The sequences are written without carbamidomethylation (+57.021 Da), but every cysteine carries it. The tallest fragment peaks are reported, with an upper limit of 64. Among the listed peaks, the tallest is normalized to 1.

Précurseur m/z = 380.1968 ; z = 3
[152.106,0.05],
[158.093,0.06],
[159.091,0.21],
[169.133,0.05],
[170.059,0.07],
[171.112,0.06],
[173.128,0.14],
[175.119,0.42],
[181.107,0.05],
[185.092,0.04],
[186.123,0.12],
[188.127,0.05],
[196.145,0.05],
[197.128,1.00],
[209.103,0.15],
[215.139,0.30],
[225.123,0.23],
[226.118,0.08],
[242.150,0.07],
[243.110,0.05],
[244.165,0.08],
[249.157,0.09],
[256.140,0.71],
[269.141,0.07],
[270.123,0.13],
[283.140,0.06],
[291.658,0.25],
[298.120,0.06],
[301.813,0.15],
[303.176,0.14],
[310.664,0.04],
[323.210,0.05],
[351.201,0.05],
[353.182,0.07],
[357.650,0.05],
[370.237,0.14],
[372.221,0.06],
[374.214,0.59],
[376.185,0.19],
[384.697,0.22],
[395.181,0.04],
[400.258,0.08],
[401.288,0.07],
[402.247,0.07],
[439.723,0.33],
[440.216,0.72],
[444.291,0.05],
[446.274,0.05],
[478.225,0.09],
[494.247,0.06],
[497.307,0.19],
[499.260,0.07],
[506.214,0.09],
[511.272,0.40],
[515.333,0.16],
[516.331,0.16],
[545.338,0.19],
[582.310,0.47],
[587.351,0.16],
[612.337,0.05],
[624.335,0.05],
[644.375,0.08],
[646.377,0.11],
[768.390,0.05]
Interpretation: ELQWAHAQR
Confidence in the match: 0.99
Mods: none; Chemical formula: C50H75N17O14; Precursor mass error: +0.6 ppm; Intensity explained: 53%; Residues whose order the peaks leave open: E1-Q3
Ion assignments: 158.093 = y1-NH3; 159.091 = immonium W; 175.119 = y1; 181.107 = internal AH-CO; 209.103 = internal AH; 215.139 = a2; 225.123 = b2-H2O; 242.150 = internal LQ; 256.140 = y4++; 291.658 = y5++; 303.176 = y2; 353.182 = b3-H2O; 374.214 = y3; 376.185 = y6-NH3++; 384.697 = y6++; 395.181 = internal WAH; 440.216 = y7-NH3++; 494.247 = y4-NH3; 511.272 = y4; 582.310 = y5; 768.390 = y6

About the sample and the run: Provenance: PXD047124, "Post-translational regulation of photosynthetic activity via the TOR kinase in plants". The biological source of the sample is Nicotiana benthamiana. The study asks how TOR kinase regulates the chloroplast ppGpp synthase RSH3. Proteomic runs in Nicotiana benthamiana leaves test proximity labelling of proteins by TurboID-LST8 against a TurboID-YFP control (with or without co-expressed RSH3-GFP, 30 min or 2 h biotin). They also map phosphosites on immunoprecipitated RSH3 N-terminal region-GFP after TOR inhibition with AZD-8055 or a mock control. Sample details: material: leaf; treatment: biotin labelling; time: 30 min; extract: streptavidin enrichment of biotinylated proteins. The proteins had been digested by trypsin. The instrument was Q Exactive, and the fragmentation method was HCD.